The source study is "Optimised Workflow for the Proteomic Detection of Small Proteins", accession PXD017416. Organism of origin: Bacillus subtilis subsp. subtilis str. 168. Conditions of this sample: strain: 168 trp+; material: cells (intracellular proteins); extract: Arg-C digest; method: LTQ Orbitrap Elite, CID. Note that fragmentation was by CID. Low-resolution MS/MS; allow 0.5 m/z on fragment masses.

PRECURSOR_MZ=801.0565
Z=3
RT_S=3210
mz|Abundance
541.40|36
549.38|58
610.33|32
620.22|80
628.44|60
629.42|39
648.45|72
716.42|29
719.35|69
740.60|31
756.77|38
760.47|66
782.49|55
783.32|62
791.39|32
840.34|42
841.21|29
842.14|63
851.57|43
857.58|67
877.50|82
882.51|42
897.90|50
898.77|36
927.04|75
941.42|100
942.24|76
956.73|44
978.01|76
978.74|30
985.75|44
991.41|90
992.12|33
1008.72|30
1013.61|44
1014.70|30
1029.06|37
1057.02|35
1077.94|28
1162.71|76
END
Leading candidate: GFIEPFTKELPMEYAVEMNR
Chance of being right: 90%
Modified residues: none
Elemental formula: C109H165N25O32S2
Error: -0.7 ppm
Share of listed intensity explained: 39%
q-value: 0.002
From protein: Iron-sulfur cluster assembly protein SufB (sufB, O32162)
Location: 435-454
Species: Bacillus subtilis
Observed mass: 2400.148 Da
Residues the ladder does not order: G1-E4, P5-L10, P11-E13, E17-M18, N19-R20
Fragment assignments: 549.38 y4 | 648.45 y5 | 719.35 y6 | 882.51 y7 | 978.01 y16++ | 1162.71 b10 | 760.47 b13++ | 842.14 b14++ | 877.50 b15++ | 927.04 b16++ | 1057.02 b18++ | 620.22 y10++ or y15+++